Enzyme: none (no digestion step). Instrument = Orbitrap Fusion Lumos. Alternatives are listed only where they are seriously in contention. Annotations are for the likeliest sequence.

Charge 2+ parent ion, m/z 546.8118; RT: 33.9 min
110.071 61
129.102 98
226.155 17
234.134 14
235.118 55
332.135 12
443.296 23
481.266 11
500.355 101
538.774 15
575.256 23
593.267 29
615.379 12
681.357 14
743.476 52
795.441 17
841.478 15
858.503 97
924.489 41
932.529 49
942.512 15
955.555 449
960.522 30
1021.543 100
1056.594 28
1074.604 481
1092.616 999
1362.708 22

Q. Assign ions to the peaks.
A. 500.355 y4, 615.379 y5 +D, 743.476 y6 +K, 858.503 y7 +D, 955.555 y8 +P, 235.118 b2 +HP, 593.267 b5 +DKD, 481.266 b8 2+ +VRL, 841.478 y7-NH3, 332.135 b3-H2O, 575.256 b5-H2O, 1092.616 precursor, 110.071 immonium H

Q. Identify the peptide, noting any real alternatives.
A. HPDKDVRLL
Match probability: 0.99

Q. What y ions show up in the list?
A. y4, y5, y6, y7 and y8.

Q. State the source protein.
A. Sister chromatid cohesion protein PDS5 homolog B (PDS5B, Q9NTI5), residues 71 to 79.

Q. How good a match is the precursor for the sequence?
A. Calculated m/z: 546.8116; error: +0.3 ppm.

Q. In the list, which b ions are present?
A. b2, b5 and b8.